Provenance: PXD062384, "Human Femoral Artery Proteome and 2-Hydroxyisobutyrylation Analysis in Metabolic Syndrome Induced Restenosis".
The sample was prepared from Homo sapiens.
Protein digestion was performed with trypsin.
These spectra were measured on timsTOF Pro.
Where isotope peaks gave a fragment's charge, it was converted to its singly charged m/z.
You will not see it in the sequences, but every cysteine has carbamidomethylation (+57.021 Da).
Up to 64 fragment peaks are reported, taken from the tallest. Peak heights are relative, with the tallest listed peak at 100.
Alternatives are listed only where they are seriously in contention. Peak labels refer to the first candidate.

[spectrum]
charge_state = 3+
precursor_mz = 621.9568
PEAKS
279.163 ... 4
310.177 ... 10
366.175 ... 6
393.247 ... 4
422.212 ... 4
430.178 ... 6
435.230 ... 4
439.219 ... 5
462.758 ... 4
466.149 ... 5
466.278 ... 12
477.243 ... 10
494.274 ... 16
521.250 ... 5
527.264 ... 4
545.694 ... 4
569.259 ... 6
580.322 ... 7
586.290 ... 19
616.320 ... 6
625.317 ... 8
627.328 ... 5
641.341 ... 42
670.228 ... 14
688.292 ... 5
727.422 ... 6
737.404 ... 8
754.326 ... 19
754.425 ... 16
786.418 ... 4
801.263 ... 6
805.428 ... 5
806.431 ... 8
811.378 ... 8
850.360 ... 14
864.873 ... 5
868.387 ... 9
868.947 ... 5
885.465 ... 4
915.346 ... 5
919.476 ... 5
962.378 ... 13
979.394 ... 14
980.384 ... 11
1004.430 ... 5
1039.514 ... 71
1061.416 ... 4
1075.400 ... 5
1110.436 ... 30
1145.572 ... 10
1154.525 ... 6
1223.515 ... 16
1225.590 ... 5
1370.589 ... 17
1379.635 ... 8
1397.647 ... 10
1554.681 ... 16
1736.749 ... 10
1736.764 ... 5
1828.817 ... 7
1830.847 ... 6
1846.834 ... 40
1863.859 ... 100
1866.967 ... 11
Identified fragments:
- y2, 310.177
- y3, 439.219
- y7, 979.394
- y8, 1110.436
- y9, 1223.515
- y10, 1370.589
- y11++, 754.326
- y13++, 868.387
- b4, 494.274
- b5, 641.341
- b6, 754.425
- b7, 885.465
- b12, 1554.681
- b4-NH3, 477.243
- b6-NH3, 737.404
- a4, 466.278
- prec, 1863.859
- int(DLH), 366.175
Possible peptides: {"KDLHFLMECNHEYK": "99%"}
Molecular formula: C82H122N22O24S2 | Explained intensity: 46% | Bond coverage: 8 of 13 | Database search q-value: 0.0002 | Protein: Sorting nexin-9 (SNX9, Q9Y5X1) | Protein positions: 484-497 | Precursor neutral mass: 1862.849 Da